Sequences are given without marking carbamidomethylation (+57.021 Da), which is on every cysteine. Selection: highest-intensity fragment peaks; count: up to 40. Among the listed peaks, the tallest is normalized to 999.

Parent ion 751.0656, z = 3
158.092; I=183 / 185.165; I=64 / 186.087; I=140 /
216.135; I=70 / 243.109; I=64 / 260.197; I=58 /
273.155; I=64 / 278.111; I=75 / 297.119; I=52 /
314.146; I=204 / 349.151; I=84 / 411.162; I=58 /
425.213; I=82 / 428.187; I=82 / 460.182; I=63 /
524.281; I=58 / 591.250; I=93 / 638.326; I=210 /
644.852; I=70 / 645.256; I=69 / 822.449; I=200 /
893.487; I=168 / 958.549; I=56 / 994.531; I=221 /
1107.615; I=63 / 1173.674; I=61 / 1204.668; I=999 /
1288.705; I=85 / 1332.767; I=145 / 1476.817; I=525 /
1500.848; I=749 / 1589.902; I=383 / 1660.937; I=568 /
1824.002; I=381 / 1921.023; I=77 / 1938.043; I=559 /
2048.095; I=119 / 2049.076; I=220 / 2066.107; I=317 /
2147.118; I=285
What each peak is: 158.092: a2; 186.087: b2; 216.135: internal-SK; 243.109: internal-QN; 273.155: internal-GSK; 278.111: internal-NY; 297.119: b3-NH3; 314.146: b3; 349.151: internal-NYA; 411.162: b4-NH3; 425.213: y3; 428.187: b4; 524.281: y4; 591.250: b5; 638.326: y5; 822.449: y7; 893.487: y8; 994.531: y9; 1107.615: y10; 1204.668: y11; 1332.767: y12; 1476.817: y14; 1589.902: y15; 1660.937: y16; 1824.002: y17; 1921.023: y18-NH3; 1938.043: y18; 2048.095: y19-H2O; 2049.076: y19-NH3; 2066.107: y19
First choice: NAQNYAIGSKPLTAALNVYSR
Certainty: 99%
PTMs: none | Elemental formula: C99H159N29O31 | Monoisotopic mass: 2250.1757 Da | Bonds covered: 15 of 20 | Precursor neutral mass: 2250.175 Da | Order taken from the database: N1-A2, G8-S9, A15-L16, Y19-R21

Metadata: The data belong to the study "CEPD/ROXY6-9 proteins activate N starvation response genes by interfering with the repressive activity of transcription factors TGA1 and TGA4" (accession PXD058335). The sample was obtained from Arabidopsis thaliana. Experimental condition: strain: Col-0; material: root; treatment: biotin 150 µM, 1 h; extract: streptavidin pull-down of biotinylated proteins. Digestion of the proteins employed trypsin. These spectra were measured on Q Exactive HF. Fragments with a clear isotope pattern were recalculated as singly charged ions.